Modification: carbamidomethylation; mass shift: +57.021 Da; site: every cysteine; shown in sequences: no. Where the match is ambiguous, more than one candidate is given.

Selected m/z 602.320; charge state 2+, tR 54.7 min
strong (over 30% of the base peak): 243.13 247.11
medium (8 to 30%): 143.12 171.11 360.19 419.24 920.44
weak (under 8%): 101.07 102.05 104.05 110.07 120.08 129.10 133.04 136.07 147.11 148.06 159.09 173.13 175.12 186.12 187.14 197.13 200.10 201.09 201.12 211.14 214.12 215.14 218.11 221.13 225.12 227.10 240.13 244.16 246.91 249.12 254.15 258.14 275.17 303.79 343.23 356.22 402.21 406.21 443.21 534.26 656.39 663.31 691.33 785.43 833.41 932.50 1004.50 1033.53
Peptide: AVISGIEDPFR, 0.99
Monoisotopic mass: 1202.6295 Da | Explained intensity: 26% | Cleavages seen: 7 of 10 | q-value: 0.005 | From protein: Cytochrome c oxidase subunit 5B, mitochondrial-like (LOC116293576, A0A6P8HW62)
Peak annotations: 175.12 y1; 419.24 y3; 534.26 y4; 663.31 y5; 833.41 y7; 920.44 y8; 1033.53 y9; 171.11 b2; 402.21 y3-NH3; 143.12 a2; 240.13 ISG-H2O internal; 258.14 ISG internal; 102.05 imm(E); 120.08 imm(F)

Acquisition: The biological source of the sample is Actinia fragacea. Conditions of this sample: extract: SDT buffer protein extract, trypsin digest. Digest: trypsin. The instrument in this experiment was Q Exactive HF; ions were fragmented by HCD.